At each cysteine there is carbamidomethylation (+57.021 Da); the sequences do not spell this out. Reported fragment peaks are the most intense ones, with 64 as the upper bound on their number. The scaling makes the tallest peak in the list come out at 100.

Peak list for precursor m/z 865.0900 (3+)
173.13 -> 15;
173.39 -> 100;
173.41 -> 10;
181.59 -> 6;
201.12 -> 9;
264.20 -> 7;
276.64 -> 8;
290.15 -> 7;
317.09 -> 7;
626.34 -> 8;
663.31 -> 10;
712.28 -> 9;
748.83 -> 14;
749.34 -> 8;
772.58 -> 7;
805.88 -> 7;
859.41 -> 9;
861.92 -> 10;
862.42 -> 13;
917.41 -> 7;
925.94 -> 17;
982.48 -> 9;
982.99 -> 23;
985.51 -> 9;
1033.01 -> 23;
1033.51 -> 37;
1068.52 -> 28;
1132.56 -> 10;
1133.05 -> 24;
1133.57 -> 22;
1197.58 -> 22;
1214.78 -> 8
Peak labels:
a2 173.13
b2 201.12
y2 290.15
y5 712.28
y12^2+ 748.83
p-NH3^3+ 859.41
y14^2+ 861.92
y14^2+ 13C 862.42
y15^2+ 925.94
y16^2+ 982.48
y17^2+ 1033.01
y17^2+ 13C 1033.51
y18^2+ 1068.52
y19^2+ 1132.56
Interpretation: SLEQATIQLLGDDRLIDCFDDR
Confidence in the match: 0.90
Modifications: only the fixed ones | Chemical formula: C109H177N31O40S | Error: -0.3 ppm | Matched intensity: 42% | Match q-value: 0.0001 | Order not fixed by the main ion series: S1-L2, G11-D17, C18-D20, D21-R22

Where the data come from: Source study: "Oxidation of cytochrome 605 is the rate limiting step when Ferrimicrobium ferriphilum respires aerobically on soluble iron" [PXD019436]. Sampled organism(s): Ferrimicrobium acidiphilum DSM 19497. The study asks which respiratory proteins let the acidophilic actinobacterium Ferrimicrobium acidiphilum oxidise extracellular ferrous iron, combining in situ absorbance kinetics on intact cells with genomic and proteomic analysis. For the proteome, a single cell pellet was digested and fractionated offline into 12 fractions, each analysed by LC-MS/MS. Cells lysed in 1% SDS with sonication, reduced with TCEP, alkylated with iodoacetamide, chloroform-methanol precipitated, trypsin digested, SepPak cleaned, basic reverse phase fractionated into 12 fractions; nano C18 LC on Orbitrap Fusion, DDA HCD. Conditions of this sample: run type: fraction series; strain: DSM 19497; material: cells; fraction: basic reverse phase fraction 10. Proteolytic enzyme: trypsin. Acquired on Orbitrap Fusion with HCD.